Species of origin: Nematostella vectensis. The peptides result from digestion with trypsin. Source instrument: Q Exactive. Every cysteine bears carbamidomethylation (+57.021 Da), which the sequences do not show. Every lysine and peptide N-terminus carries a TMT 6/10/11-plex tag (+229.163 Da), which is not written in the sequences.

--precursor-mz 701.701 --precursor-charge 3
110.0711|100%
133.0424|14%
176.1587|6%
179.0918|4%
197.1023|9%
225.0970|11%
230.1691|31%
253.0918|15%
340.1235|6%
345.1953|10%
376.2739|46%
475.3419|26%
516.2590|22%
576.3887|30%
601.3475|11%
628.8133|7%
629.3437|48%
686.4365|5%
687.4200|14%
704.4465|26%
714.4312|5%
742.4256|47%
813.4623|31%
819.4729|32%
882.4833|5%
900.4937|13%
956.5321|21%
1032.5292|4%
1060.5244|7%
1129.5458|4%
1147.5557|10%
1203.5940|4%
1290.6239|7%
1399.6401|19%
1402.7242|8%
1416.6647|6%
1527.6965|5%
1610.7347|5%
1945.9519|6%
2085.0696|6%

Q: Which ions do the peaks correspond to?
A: 376.2739 (y1 +K) | 475.3419 (y2 +V) | 576.3887 (y3 +T) | 704.4465 (y4 +Q) | 819.4729 (y5 +D) | 956.5321 (y6 +H) | 1203.5940 (y8 +CS) | 1290.6239 (y9 +S) | 345.1953 (b1 +D) | 516.2590 (b3 +GN) | 629.3437 (b4 +L) | 742.4256 (b5 +L) | 813.4623 (b6 +A) | 900.4937 (b7 +S) | 1060.5244 (b8 +C) | 1147.5557 (b9 +S) | 1399.6401 (b11 +HD) | 1527.6965 (b12 +Q) | 686.4365 (y4-H2O) | 687.4200 (y4-NH3) | 882.4833 (b7-H2O) | 1129.5458 (b9-H2O) | 1610.7347 (b13-H2O) | 601.3475 (a4) | 714.4312 (a5) | 1032.5292 (a8) | 197.1023 (internal-SH-CO) | 225.0970 (internal-SH) | 253.0918 (internal-HD) | 340.1235 (internal-SHD) | 110.0711 (immonium H) | 133.0424 (immonium C(cam)) | 230.1691 (tag ion)

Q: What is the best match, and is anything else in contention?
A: {"DGNLLASCSHDQTVK": "near certain"}